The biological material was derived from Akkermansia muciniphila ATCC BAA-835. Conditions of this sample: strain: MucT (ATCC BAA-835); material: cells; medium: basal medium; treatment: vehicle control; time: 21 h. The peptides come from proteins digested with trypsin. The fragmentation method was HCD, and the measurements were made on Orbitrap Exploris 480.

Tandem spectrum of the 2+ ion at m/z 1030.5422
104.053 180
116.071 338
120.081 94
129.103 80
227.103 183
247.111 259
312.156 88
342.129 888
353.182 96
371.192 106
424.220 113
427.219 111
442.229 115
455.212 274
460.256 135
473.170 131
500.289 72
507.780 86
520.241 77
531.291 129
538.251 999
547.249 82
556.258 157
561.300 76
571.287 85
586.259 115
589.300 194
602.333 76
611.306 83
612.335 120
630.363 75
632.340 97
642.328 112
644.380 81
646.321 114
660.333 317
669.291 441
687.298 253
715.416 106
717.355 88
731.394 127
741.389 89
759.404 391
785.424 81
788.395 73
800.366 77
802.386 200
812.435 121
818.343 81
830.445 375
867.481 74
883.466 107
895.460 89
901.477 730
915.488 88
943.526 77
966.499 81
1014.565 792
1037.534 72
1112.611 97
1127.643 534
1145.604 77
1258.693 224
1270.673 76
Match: M[Oxidation]EIVGLAAGTSVEALARQ[Deamidated]AR (35%)
Annotation:
  104.053 imm. M
  531.291 y4
  602.333 y5
  715.416 y6
  915.488 y8
  1014.565 y9
  1145.604 b12